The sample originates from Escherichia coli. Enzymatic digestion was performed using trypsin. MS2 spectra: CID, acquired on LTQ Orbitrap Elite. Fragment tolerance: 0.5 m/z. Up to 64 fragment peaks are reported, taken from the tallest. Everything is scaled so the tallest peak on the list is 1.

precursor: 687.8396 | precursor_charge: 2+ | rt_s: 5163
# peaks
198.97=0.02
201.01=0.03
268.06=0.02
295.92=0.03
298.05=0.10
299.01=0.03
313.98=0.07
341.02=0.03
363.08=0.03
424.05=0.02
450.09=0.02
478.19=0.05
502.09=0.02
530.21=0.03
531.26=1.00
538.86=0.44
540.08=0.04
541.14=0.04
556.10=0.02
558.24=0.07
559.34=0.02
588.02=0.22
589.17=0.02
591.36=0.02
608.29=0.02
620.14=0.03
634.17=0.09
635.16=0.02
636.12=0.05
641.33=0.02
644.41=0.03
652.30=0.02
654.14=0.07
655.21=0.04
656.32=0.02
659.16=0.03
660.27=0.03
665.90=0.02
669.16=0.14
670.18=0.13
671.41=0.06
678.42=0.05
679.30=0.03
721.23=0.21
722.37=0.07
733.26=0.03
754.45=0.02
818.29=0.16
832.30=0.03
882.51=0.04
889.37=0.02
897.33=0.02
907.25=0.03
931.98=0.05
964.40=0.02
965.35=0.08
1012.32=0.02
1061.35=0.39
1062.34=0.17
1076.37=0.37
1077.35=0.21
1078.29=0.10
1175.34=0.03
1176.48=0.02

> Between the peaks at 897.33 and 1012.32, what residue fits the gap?
It works out to 114.99, which fits aspartate (D) (residue mass 115.03).

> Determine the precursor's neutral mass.
Neutral mass: 1373.665 Da; formula: (m/z − 1.00728) × 2.

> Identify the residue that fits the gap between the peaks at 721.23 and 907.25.
The spacing comes out at 186.02. That corresponds to tryptophan (W), residue mass 186.08.

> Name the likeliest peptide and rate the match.
EALPGWSGVDSTR [high, 99%]

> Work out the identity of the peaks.
363.08 is y3 | 478.19 is y4 | 634.17 is y6 | 721.23 is y7 | 907.25 is y8 | 964.40 is y9 | 1061.35 is y10 | 531.26 is y10^2 | 588.02 is y11^2 | 201.01 is b2 | 313.98 is b3 | 654.14 is b6 | 897.33 is b9 | 1012.32 is b10 | 889.37 is y8-18 | 450.09 is b5-18 | 636.12 is b6-18 | 635.16 is y6+i | 655.21 is b6+i | 722.37 is y7+i | 1062.34 is y10+i